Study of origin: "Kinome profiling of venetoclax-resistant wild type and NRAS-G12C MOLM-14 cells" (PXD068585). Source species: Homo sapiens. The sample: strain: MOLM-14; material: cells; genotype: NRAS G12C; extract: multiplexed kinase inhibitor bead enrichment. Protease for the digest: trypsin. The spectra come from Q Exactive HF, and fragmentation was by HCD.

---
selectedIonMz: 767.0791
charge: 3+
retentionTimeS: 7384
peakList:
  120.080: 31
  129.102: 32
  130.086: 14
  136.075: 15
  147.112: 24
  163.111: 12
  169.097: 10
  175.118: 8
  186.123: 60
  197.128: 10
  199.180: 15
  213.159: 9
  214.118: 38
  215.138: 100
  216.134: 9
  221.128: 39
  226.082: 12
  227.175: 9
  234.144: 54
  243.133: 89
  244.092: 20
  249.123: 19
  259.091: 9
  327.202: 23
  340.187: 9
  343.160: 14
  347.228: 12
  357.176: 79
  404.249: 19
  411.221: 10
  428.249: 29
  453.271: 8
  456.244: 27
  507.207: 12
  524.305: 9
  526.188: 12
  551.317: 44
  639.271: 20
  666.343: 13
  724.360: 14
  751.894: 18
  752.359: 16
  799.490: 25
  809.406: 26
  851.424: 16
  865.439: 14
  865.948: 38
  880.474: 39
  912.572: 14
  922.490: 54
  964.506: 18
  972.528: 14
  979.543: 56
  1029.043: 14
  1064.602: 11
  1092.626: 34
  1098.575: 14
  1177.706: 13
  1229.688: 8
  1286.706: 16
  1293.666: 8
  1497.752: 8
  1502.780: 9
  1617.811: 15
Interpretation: LENVLLDSEGHIVLTDFGLSK
Assignment confidence: firm
Modifications: none; Calculated monoisotopic mass: 2298.2107 Da; Explained intensity: 74%; Backbone bonds with an ion: 17 of 20; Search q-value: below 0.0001; Taxon: Homo sapiens; Observed mass: 2298.215 Da; Residues the ladder does not order: L1-E2, S8-E9, L14-T15
Ions assigned:
120.08,F immonium
129.10,y(1)-18
130.09,y(1)-17
147.11,y(1)
186.12,NV-28 internal
199.18,LL-28 internal
213.16,VL internal
214.12,NV internal
215.14,a(2)
216.13,y(2)-18
226.08,EN-18 internal
227.18,LL internal
234.14,y(2)
243.13,b(2)
244.09,EN internal
327.20,NVL internal
343.16,ENV internal
347.23,y(3)
357.18,b(3)
404.25,y(4)
428.25,a(4)
456.24,b(4)
551.32,y(5)
666.34,y(6)
751.89,y(14)^2
809.41,y(15)^2
865.95,y(16)^2
880.47,y(8)
922.49,y(17)^2
979.54,y(9)
1029.04,y(19)^2
1092.63,y(10)
1229.69,y(11)
1286.71,y(12)
1502.78,y(14)
1617.81,y(15)